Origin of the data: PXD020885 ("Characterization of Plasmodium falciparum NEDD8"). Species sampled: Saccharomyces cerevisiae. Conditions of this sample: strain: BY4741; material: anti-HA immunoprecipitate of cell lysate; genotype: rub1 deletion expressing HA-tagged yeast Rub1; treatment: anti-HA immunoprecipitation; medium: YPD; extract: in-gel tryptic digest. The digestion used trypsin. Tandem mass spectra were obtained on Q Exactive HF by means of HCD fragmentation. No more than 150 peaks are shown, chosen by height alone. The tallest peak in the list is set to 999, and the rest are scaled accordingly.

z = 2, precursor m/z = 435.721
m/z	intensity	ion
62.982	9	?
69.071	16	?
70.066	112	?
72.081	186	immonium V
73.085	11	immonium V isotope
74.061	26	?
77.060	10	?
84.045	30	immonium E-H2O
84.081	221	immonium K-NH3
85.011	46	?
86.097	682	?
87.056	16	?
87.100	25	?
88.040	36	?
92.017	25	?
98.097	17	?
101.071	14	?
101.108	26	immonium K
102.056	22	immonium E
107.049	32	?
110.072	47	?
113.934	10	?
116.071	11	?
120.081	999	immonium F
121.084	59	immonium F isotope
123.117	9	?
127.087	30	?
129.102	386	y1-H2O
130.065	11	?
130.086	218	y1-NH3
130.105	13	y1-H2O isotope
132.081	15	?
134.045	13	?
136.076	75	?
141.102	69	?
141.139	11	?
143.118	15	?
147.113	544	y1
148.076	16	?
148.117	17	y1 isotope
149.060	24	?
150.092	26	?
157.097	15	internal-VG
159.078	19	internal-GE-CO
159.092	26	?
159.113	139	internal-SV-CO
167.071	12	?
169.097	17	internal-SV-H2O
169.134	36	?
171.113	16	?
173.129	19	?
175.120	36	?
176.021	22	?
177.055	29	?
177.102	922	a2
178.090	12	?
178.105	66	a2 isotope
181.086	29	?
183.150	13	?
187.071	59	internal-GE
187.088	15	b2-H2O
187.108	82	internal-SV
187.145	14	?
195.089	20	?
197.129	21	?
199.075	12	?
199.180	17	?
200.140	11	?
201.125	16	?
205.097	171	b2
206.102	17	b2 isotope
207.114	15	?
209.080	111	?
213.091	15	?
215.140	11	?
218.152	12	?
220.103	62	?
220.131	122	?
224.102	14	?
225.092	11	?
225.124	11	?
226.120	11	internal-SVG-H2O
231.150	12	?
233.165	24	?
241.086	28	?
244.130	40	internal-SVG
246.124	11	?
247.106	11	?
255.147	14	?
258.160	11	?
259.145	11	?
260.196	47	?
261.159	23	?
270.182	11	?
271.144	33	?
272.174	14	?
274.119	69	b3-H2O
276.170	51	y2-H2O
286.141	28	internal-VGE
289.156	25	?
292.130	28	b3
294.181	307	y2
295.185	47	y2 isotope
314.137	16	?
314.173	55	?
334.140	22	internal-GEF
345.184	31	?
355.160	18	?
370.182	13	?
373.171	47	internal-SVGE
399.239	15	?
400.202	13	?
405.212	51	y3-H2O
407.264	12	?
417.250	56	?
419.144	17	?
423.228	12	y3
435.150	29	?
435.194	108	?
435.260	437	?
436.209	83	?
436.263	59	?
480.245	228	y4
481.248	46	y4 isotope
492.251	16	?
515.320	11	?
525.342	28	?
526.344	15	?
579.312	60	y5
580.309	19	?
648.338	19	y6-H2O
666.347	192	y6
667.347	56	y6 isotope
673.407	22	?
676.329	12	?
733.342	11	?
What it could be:
1. GFSVGEFK [99%]
Mods: none | Molecular formula: C41H59N9O12 | Matched intensity: 61% | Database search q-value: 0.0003 | Order taken from the database: G1-F2